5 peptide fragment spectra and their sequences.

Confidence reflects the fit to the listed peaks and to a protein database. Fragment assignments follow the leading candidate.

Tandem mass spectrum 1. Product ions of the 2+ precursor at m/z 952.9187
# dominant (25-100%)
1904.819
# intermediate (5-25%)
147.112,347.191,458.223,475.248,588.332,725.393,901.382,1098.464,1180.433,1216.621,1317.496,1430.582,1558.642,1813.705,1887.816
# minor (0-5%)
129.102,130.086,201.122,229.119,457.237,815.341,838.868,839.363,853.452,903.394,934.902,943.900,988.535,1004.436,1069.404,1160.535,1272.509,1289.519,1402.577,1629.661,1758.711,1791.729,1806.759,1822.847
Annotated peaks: 147.11 [y1 +K]; 347.19 [y3 +AE]; 475.25 [y4 +Q]; 588.33 [y5 +L]; 725.39 [y6 +H]; 853.45 [y7 +Q]; 1004.44 [y8 +C(+47.98)]; 1160.54 [y9 +R]; 838.87 [y13^2+]; 903.39 [y14^2+ +E]; 229.12 [b2 +VE]; 901.38 [b7]; 1180.43 [b9 +C(+47.98)Q]; 1317.50 [b10 +H]; 1430.58 [b11 +L]; 1558.64 [b12 +Q]; 1629.66 [b13 +A]; 815.34 [b13^2+]; 1758.71 [b14 +E]; 129.10 [y1-H2O]; 130.09 [y1-NH3]; 457.24 [y4-H2O]; 458.22 [y4-NH3]; 201.12 [a2]; 1402.58 [a11]; 943.90 [p-H2O^2+]; 1904.82 [p]
Peptide: VEEEEERC(+47.98)QHLQAEK
Posterior probability: 0.90
Matched intensity: 78%
Source protein: Myosin-9 (MYH9, P35579)
Protein positions: 924-938
Measured neutral mass: 1903.823 Da
Residues the ladder does not order: none

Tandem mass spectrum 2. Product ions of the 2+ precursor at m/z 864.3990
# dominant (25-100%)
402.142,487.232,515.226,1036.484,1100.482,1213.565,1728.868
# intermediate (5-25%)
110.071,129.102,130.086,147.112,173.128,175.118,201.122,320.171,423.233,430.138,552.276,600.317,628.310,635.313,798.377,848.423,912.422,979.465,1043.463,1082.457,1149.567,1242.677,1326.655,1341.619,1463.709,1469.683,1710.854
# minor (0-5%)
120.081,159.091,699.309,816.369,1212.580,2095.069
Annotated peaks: 175.12 [y1 +R]; 423.23 [y3 +FT]; 552.28 [y4 +E]; 699.31 [y5 +M(+15.99)]; 798.38 [y6 +V]; 912.42 [y7 +N]; 1043.46 [y8 +M]; 1100.48 [y9 +G]; 1213.57 [y10 +L]; 1326.66 [y11 +L]; 1463.71 [y12 +H]; 402.14 [b3 +LC(+47.98)H]; 515.23 [b4 +L]; 628.31 [b5 +L]; 816.37 [b7 +GM]; 635.31 [y5-CH4SO]; 848.42 [y7-CH4SO]; 979.47 [y8-CH4SO]; 1036.48 [y9-CH4SO]; 1149.57 [y10-CH4SO]; 487.23 [a4]; 600.32 [a5]; 110.07 [immonium H]; 120.08 [immonium F]
Peptide: LC(+47.98)HLLGMNVM(+15.99)EFTR
Posterior probability: 0.90
Matched intensity: 69%
Source protein: Myosin-10 (MYH10, P35580)
Protein positions: 381-394
Measured neutral mass: 1726.783 Da
Residues the ladder does not order: L1-C2, F12-T13

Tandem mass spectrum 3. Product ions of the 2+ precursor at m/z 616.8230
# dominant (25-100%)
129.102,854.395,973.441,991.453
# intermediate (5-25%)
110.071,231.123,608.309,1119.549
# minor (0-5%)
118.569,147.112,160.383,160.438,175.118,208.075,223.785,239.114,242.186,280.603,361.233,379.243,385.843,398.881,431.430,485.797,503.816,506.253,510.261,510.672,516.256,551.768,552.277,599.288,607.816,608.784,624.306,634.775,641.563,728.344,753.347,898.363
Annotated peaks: 175.12 [y1 +R]; 510.26 [y4 +TFS]; 624.31 [y5 +N]; 753.35 [y6 +E]; 854.40 [y7 +T]; 991.45 [y8 +H]; 1119.55 [y9 +K]; 242.19 [b2 +LK]; 379.24 [b3 +H]; 973.44 [y8-H2O]; 551.77 [y9-NH3^2+]; 361.23 [b3-H2O]; 607.82 [p-H2O^2+]; 608.31 [p-NH3^2+]; 239.11 [internal HT]; 110.07 [immonium H]
Peptide: LKHTENTFSR
Posterior probability: 0.99
Matched intensity: 75%
Source protein: Caldesmon (CALD1, Q05682)
Protein positions: 503-512
Measured neutral mass: 1231.631 Da
Residues the ladder does not order: T7-S9

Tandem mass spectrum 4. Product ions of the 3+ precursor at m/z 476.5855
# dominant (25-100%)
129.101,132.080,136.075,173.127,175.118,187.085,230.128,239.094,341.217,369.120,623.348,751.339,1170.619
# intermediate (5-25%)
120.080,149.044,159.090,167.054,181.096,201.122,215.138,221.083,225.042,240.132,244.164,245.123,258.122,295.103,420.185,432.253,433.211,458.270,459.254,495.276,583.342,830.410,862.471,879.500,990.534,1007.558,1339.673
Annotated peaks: 244.16 [y2 +PK]; 341.22 [y3 +P]; 623.35 [y6 +PGQ]; 879.50 [y8 +QK]; 1007.56 [y9 +Q]; 129.10 [y1-H2O]; 862.47 [y8-NH3]; 990.53 [y9-NH3]; 120.08 [immonium F]; 159.09 [immonium W]
Peptide: SWFQQKPGQPPK
Posterior probability: 0.90
Matched intensity: 22%
Measured neutral mass: 1426.735 Da
Residues the ladder does not order: S1-F3, Q5-K6, P7-Q9, P11-K12

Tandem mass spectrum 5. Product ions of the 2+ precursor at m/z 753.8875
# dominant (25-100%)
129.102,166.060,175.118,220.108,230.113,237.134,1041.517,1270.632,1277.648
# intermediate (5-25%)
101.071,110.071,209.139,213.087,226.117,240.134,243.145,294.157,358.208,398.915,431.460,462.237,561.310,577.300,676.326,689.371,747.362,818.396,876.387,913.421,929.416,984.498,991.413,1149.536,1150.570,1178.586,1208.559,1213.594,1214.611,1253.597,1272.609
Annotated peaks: 230.11 [y2 +PN]; 358.21 [y3 +K]; 818.40 [y8]; 1213.59 [y12]; 1270.63 [y13 +G]; 237.13 [b2 +VH]; 294.16 [b3 +G]; 561.31 [b6 +PGI]; 689.37 [b7 +Q]; 1277.65 [b13]; 213.09 [y2-NH3]; 929.42 [y9-NH3]; 1041.52 [y10-H2O]; 1253.60 [y13-NH3]; 209.14 [a2]; 243.15 [internal NK]; 101.07 [immonium Q]; 110.07 [immonium H]
Peptide: VHGPGIQSGTTNKPN
Posterior probability: 0.90
Matched intensity: 58%
Source protein: Filamin-A (FLNA, P21333)
Protein positions: 1360-1374
Measured neutral mass: 1505.760 Da
Residues the ladder does not order: V1-H2, P4-I6, S8-N12, P14-N15

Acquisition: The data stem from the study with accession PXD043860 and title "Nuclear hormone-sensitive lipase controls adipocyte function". Sampled organism(s): Homo sapiens. Proteins were digested with trypsin. The measurements were made on Q Exactive. These are deconvoluted peaks, so an ion of higher charge, the precursor included, can appear at its 1+ m/z.